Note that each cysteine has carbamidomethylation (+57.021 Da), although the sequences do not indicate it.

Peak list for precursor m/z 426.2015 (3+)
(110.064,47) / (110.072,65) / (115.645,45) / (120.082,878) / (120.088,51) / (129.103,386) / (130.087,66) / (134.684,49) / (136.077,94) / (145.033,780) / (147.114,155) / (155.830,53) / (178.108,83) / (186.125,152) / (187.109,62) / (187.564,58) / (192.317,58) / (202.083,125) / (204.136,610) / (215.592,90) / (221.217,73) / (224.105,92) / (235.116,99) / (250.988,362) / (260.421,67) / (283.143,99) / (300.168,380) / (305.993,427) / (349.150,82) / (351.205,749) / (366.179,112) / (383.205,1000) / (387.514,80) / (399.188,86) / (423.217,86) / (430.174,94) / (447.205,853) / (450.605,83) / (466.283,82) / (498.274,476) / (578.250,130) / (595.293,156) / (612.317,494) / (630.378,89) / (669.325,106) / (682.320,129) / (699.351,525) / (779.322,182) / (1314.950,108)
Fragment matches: Imm-F at 120.082 | y1-H2O+ at 129.103 | y1-NH3+ at 130.087 | y1+ at 147.114 | b2+ at 186.125 | y2-NH3+ at 187.109 | int(SN) at 202.083 | y2+ at 204.136 | b4-NH3++ at 215.592 | b4++ at 224.105 | b3-NH3+ at 283.143 | b3+ at 300.168 | int(SNF) at 349.150 | y3+ at 351.205 | b4-CH4SO+ at 383.205 | b4-NH3+ at 430.174 | b4+ at 447.205 | y4+ at 498.274 | b5+ at 578.250 | y5-NH3+ at 595.293 | y5+ at 612.317 | y6-NH3+ at 682.320 | y6+ at 699.351 | b7+ at 779.322
Interpretation: KGNM[Oxidation]MSNFFGK
Certainty: 0.95
Lower-ranked matches: nothing close
Chemical formula: C55H85N15O16S2; Calculated mass: 1275.5740 Da; Precursor mass error: +6.8 ppm; Matched intensity: 71%; Source protein: DNA polymerase delta subunit 3 (POLD3, Q15054); Observed mass: 1275.583 Da; Order not shown by the fragments: K1-G2

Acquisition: The analysed material came from Homo sapiens. Frag. method: HCD.